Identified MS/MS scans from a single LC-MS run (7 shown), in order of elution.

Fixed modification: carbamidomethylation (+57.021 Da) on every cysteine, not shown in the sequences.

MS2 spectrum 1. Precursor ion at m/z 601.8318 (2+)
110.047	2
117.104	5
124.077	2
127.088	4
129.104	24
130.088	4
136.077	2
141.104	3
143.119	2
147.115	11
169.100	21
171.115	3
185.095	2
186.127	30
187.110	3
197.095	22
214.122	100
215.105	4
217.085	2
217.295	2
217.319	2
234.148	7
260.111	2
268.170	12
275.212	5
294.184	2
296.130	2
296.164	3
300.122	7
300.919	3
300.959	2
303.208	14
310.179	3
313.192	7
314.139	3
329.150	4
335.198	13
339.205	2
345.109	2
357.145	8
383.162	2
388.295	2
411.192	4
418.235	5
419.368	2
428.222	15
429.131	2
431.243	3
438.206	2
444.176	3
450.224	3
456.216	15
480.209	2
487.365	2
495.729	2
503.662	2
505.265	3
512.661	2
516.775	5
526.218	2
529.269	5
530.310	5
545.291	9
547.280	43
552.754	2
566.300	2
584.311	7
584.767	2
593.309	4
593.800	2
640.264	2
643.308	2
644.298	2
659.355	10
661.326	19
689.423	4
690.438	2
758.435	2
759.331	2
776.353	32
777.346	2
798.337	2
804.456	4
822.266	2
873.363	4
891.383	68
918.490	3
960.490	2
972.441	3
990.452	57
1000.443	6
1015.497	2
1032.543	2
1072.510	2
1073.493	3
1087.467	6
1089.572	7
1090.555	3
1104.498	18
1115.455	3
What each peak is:
* 147.115 = y1+ +K
* 275.212 = y2+ +K
* 388.295 = y3+ +I
* 487.365 = y4+ +V
* 689.423 = y6+ +SD
* 804.456 = y7+ +D
* 918.490 = y8+ +N
* 1032.543 = y9+ +N
* 516.775 = y9++
* 1089.572 = y10+ +G
* 545.291 = y10++
* 171.115 = b2+ +IG
* 129.104 = y1-H2O+
* 130.088 = y1-NH3+
* 1015.497 = y9-NH3+
* 798.337 = b8-NH3+
* 143.119 = a2+
* 593.309 = precursor-NH3++
Top candidate: IGNNDSDVIKK (confidence 0.90)
Probably mixed in: VNVDDNPDTSK/2 at m/z 602.29, with b2+ 214.122, y2+ 234.148, b3+ 313.192, y3+ 335.198, b4+ 428.222, y4+ 450.224, y5+ 547.280, y6+ 661.326, y7+ 776.353, y8+ 891.383, y9+ 990.452, y10+ 1104.498

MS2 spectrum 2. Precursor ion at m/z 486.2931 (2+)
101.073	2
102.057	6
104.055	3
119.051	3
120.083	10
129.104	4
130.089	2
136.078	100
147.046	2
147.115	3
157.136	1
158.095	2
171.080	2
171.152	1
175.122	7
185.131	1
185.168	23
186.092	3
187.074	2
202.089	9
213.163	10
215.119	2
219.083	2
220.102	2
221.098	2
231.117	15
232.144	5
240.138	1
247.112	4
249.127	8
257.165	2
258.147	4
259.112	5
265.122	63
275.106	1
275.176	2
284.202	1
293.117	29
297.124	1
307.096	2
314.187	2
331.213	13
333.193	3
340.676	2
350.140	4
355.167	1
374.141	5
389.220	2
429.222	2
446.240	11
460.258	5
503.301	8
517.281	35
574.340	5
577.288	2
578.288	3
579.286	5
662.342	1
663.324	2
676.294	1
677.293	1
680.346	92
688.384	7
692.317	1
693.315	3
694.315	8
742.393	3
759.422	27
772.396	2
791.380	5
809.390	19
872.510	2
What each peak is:
* 175.122 = y1+ +R
* 333.193 = y3+ +AS
* 503.301 = y5+ +GI
* 574.340 = y6+ +A
* 688.384 = y7+ +N
* 759.422 = y8+ +A
* 872.510 = y9+ +I
* 213.163 = b2+ +VI
* 284.202 = b3+ +A
* 158.095 = y1-NH3+
* 742.393 = y8-NH3+
* 185.168 = a2+
Top candidate: VIANAGIASR (confidence 0.99)

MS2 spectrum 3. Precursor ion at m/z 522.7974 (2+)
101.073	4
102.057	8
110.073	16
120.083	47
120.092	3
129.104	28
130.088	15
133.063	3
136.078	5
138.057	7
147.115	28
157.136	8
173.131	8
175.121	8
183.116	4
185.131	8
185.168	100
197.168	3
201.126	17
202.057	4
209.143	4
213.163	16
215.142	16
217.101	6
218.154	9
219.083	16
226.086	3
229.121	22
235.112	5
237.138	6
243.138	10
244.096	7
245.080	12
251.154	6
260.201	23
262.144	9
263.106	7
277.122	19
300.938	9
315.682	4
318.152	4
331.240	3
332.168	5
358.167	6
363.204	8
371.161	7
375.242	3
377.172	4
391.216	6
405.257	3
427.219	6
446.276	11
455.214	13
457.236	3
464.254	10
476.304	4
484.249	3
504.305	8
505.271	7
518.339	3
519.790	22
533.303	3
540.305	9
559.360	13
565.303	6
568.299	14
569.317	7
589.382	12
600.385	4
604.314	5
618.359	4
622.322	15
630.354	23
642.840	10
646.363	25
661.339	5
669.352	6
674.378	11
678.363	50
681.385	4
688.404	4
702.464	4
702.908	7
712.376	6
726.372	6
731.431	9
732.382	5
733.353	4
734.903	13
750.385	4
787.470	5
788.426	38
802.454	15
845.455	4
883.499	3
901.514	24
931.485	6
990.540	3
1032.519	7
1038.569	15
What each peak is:
* 175.121 = y1+ +R
* 375.242 = y3+ +SI
* 446.276 = y4+ +A
* 559.360 = y5+ +L
* 688.404 = y6+ +E
* 802.454 = y7+ +N
* 931.485 = y8+ +E
* 243.138 = b2+ +LE
* 457.236 = y8-H2O++
* 215.142 = a2+
* 102.057 = E immonium
Top candidate: LENELASIR (confidence 0.90)
Probably mixed in: VIAM(+15.99)VHLGTPSGEIK/3 at m/z 523.30, with y1+ 147.115, b2+ 213.163, y2+ 260.201, y5+ 533.303, y6+ 630.354, y8+ 788.426, y9+ 901.514, y10+ 1038.569

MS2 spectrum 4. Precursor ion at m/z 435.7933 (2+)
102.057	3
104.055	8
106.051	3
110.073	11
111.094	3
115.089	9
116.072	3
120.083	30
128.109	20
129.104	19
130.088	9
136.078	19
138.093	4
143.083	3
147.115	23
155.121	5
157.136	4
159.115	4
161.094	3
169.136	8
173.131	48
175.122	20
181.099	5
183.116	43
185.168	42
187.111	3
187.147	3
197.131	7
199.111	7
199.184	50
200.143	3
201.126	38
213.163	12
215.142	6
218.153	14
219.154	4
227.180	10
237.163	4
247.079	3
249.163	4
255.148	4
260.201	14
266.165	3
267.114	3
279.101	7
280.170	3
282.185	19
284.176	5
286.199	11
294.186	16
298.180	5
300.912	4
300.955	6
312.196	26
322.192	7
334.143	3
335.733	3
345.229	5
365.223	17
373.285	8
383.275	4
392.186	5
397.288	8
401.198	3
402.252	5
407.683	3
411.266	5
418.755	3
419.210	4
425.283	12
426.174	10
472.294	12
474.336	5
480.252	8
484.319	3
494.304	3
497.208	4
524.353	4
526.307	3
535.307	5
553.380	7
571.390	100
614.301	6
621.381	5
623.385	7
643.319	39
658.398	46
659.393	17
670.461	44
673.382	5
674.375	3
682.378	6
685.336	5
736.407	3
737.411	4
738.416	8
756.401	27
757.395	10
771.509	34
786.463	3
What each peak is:
* 147.115 = y1+ +K
* 260.201 = y2+ +I
* 373.285 = y3+ +I
* 474.336 = y4+ +T
* 571.390 = y5+ +P
* 286.199 = y5++
* 670.461 = y6+ +V
* 335.733 = y6++
* 771.509 = y7+ +T
* 201.126 = b2+ +VT
* 129.104 = y1-H2O+
* 130.088 = y1-NH3+
* 553.380 = y5-H2O+
* 183.116 = b2-H2O+
* 282.185 = b3-H2O+
* 173.131 = a2+
* 280.170 = int(TVP-H2O)
* 294.186 = int(PTI-H2O)
* 298.180 = int(TVP)
* 312.196 = int(PTI)
* 411.266 = int(VPTI)
* 425.283 = int(PTII)
Top candidate: VTVPTIIK (confidence 0.99)

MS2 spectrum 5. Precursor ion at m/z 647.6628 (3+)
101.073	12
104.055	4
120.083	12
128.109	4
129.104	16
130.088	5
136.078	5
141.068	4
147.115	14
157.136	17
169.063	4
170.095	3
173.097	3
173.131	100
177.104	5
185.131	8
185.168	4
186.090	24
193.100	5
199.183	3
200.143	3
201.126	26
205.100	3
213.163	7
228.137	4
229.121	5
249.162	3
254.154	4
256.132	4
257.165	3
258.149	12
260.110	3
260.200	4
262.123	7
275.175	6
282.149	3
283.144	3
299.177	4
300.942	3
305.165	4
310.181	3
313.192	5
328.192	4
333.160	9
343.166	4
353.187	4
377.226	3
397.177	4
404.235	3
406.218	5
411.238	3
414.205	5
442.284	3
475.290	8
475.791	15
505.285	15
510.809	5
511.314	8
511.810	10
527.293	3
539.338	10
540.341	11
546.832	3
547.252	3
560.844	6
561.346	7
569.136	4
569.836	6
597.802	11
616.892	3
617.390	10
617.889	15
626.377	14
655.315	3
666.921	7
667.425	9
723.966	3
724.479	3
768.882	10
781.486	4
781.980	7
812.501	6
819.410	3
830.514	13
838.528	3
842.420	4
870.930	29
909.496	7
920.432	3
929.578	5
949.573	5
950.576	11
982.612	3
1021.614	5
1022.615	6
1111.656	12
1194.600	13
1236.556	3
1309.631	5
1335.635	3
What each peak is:
* 147.115 = y1+ +K
* 275.175 = y2+ +Q
* 406.218 = y3+ +M
* 505.285 = y4+ +V
* 1194.600 = y10+
* 597.802 = y10++
* 1309.631 = y11+ +D
* 655.315 = y11++
* 768.882 = y14++ +GAV
* 842.420 = y15++ +F
* 870.930 = y16++ +G
* 201.126 = b2+ +TV
* 258.149 = b3+ +G
* 129.104 = y1-H2O+
* 130.088 = y1-NH3+
* 257.165 = y2-H2O+
* 173.131 = a2+
* 228.137 = int(GAV)
* 262.123 = int(GFG)
* 313.192 = int(PSK)
* 333.160 = int(GFGA)
* 343.166 = int(GAVD)
* 101.073 = Q immonium
* 104.055 = M immonium
* 120.083 = F immonium
Top candidate: TVGFGAVDPSKDFDVMQK (confidence 0.99)

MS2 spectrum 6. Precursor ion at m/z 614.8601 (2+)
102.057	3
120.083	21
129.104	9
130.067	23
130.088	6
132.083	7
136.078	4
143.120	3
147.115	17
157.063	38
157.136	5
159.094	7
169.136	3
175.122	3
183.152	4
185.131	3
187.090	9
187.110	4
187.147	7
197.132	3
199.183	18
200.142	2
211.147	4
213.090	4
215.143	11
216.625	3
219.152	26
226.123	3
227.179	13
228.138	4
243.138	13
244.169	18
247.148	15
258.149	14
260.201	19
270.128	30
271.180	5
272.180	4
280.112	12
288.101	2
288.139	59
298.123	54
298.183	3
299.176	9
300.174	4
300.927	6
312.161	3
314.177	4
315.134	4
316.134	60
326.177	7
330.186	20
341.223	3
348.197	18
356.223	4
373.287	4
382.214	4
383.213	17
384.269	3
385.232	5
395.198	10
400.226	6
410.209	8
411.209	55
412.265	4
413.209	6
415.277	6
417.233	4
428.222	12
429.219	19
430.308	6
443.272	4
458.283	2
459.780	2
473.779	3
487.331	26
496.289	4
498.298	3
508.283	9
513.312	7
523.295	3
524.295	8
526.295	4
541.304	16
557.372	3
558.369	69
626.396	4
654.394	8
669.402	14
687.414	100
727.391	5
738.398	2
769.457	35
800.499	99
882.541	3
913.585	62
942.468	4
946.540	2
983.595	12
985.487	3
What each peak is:
* 147.115 = y1+ +K
* 260.201 = y2+ +I
* 373.287 = y3+ +I
* 430.308 = y4+ +G
* 487.331 = y5+ +G
* 244.169 = y5++
* 558.369 = y6+ +A
* 687.414 = y7+ +E
* 800.499 = y8+ +L
* 913.585 = y9+ +L
* 316.134 = b2+ +EW
* 429.219 = b3+ +L
* 129.104 = y1-H2O+
* 130.088 = y1-NH3+
* 669.402 = y7-H2O+
* 298.123 = b2-H2O+
* 411.209 = b3-H2O+
* 524.295 = b4-H2O+
* 102.057 = a1+
* 288.139 = a2+
* 199.183 = int(LL-CO)
* 215.143 = int(LE-CO)
* 227.179 = int(LL)
* 228.138 = int(GGI)
* 243.138 = int(LE)
* 272.180 = int(WL-CO)
* 299.176 = int(AGGI)
* 300.174 = int(WL)
* 314.177 = int(LEA)
* 315.134 = int(EAGG)
* 341.223 = int(GGII)
* 356.223 = int(LLE)
* 159.094 = W immonium
Top candidate: EWLLEAGGIIK (confidence 0.99)
Probably mixed in: VFTIPDISIPK/2 at m/z 615.37, with b2+ 247.148, b3+ 348.197, y5+ 557.372, y7+ 769.457, y8+ 882.541, y9+ 983.595

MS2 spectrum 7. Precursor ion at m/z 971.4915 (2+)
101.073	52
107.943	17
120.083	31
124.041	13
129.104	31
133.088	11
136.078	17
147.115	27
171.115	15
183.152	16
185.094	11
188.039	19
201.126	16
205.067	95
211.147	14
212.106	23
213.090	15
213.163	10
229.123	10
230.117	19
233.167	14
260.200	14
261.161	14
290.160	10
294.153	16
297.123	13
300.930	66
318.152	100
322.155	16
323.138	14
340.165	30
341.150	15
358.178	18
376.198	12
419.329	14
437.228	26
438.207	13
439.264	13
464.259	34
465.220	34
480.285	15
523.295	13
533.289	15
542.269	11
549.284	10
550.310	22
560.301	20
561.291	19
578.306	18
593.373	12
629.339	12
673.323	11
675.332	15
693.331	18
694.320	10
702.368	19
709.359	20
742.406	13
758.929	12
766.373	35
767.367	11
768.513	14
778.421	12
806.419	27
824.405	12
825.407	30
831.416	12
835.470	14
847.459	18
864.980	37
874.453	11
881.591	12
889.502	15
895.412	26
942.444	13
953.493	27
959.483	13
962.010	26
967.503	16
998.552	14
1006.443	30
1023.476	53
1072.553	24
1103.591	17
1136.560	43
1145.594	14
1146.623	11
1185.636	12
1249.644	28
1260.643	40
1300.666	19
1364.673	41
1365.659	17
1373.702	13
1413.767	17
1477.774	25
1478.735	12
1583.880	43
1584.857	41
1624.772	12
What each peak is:
* 147.115 = y1+ +K
* 294.153 = y2+ +M(+15.99)
* 464.259 = y4+ +GL
* 766.373 = y7+ +GNM
* 895.412 = y8+ +E
* 1023.476 = y9+ +Q
* 1136.560 = y10+ +I
* 1249.644 = y11+ +L
* 1364.673 = y12+ +D
* 1477.774 = y13+ +L
* 205.067 = b2+ +GM(+15.99)
* 318.152 = b3+ +L
* 465.220 = b4+ +F
* 578.306 = b5+ +L
* 693.331 = b6+ +D
* 806.419 = b7+ +L
* 1478.735 = b13+
* 129.104 = y1-H2O+
* 702.368 = y7-CH4SO+
* 831.416 = y8-CH4SO+
* 1006.443 = y9-NH3+
* 1072.553 = y10-CH4SO+
* 1300.666 = y12-CH4SO+
* 1413.767 = y13-CH4SO+
* 560.301 = b5-H2O+
* 629.339 = b6-CH4SO+
* 675.332 = b6-H2O+
* 290.160 = a3+
* 437.228 = a4+
* 550.310 = a5+
* 778.421 = a7+
* 101.073 = Q immonium
* 120.083 = F immonium
Top candidate: GM(+15.99)LFLDLIQEGNMGLM(+15.99)K (confidence 0.99)
Probably mixed in: QTQPLLDFYNQLGYLK/2 at m/z 971.02, with b2+ 230.117, y2+ 260.200, b3+ 358.178, y4+ 480.285, y5+ 593.373, y10+ 1260.643

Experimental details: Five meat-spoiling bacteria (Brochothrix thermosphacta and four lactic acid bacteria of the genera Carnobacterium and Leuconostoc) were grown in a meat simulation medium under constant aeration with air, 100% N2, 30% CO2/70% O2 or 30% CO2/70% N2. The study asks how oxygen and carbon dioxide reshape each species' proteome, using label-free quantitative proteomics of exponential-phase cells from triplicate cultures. Sample conditions: material: bacterial cells; medium: meat simulation medium; time: exponential growth phase. Proteolysis was carried out with trypsin. Spectra were recorded on Q Exactive HF-X using HCD fragmentation.